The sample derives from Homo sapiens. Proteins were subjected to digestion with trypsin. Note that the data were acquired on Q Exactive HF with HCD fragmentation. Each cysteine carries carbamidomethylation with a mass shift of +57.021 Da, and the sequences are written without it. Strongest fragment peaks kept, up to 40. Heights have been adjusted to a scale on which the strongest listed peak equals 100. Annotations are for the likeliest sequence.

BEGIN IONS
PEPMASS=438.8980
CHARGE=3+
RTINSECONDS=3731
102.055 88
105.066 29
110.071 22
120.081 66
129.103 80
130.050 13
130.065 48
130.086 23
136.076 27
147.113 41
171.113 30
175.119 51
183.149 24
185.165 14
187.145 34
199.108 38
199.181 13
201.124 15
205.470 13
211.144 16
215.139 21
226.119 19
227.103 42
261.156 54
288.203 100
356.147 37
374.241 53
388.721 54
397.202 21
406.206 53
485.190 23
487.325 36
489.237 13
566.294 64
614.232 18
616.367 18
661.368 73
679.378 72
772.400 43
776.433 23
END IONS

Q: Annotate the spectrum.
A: 147.11 = y1 +K, 261.16 = y2 +N, 374.24 = y3 +L, 487.33 = y4 +I, 616.37 = y5 +E, 215.14 = b2 +LT, 129.10 = y1-H2O, 130.09 = y1-NH3, 187.15 = a2, 102.06 = immonium E

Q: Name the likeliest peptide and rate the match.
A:
  LTPEEEEILNK, probability 0.99